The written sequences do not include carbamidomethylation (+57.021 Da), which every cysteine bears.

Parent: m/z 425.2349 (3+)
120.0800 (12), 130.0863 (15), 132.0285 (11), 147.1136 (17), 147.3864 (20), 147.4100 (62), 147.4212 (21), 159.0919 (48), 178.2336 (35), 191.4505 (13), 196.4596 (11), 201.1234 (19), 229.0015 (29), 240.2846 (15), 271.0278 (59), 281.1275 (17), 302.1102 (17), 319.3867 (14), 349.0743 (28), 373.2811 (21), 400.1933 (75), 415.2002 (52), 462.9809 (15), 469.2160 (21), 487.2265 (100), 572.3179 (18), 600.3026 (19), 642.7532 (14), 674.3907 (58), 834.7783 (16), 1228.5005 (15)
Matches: {"RQDSIWDLIK": "toss-up, 50%", "RQDSLWDLIK": "toss-up, 50%"}
The I/L forms fit the peaks equally well.
Peaks accounted for, assuming the first:
487.2265 → b4
400.1933 → b3
674.3907 → y5
415.2002 → internal IWD
159.0919 → imm. W
469.2160 → b4-H2O
373.2811 → y3
600.3026 → b5
201.1234 → internal SI
572.3179 → a5
147.1136 → y1
130.0863 → y1-NH3

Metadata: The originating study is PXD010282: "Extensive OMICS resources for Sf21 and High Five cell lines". The study covers Spodoptera frugiperda and Trichoplusia ni. Sample conditions: strain: High Five; material: cells; extract: tryptic peptides, high pH reversed-phase prefractionated; method: MaxQuant Andromeda peak list, HCD FTMS. For digestion, trypsin was used. Note that fragments of known charge are reported as if singly charged.